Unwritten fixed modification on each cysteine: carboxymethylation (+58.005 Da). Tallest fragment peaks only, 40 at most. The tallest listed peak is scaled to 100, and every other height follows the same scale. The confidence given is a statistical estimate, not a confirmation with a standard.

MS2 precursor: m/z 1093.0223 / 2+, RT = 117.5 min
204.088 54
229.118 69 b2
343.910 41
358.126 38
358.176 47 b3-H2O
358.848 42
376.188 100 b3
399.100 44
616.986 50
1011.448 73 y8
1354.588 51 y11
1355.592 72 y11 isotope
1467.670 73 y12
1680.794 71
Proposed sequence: EVFIQTLDDLSWM[Oxidation]DVETK - probable, 90%
Modifications: oxidation on M13
Molecular formula: C97H149N21O34S
Calculated mass: 2184.0297 Da
Share of listed intensity explained: 59%
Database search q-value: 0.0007
Precursor neutral mass: 2184.030 Da

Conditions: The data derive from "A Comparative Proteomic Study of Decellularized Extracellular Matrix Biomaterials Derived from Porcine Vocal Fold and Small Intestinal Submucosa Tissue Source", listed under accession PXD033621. The sample material stems from Sus scrofa. Vocal fold dECM made by NaCl lysis, nuclease and isopropanol washes, then cryomilling. Lysates run as a single stacking gel band, reduced with DTT, alkylated with iodoacetic acid, trypsin digested. Nano-LC C18 3 h gradient, Orbitrap Fusion, HCD top speed. Digestion of the proteins employed trypsin. Instrument used: Orbitrap Fusion.